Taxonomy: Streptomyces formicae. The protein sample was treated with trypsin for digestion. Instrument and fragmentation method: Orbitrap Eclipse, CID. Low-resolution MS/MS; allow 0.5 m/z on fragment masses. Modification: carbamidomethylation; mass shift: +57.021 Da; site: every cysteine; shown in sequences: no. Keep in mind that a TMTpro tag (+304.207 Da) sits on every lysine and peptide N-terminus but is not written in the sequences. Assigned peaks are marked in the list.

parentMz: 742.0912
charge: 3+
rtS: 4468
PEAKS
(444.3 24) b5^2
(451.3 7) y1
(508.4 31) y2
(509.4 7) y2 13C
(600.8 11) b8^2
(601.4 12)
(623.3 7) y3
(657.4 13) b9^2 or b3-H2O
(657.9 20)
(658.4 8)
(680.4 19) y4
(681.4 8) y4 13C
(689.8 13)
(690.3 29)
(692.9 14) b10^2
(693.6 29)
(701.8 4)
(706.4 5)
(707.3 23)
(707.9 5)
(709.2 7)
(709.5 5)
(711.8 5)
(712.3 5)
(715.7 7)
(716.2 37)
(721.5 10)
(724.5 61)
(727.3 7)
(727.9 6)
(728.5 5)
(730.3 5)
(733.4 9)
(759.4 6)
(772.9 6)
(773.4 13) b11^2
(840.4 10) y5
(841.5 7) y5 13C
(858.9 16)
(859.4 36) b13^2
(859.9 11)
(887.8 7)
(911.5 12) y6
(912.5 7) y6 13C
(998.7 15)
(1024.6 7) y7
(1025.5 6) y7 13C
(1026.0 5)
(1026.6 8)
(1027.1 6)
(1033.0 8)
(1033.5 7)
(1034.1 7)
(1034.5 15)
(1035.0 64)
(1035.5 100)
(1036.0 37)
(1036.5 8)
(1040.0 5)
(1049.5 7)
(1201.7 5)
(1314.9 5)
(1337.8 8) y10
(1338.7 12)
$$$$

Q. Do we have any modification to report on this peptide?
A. No modification to report.

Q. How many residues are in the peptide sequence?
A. Peptide length = 15 residues.

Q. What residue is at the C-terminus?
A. K = lysine.

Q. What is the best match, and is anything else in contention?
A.
1. LTRPDSLLLACGDGK (0.99)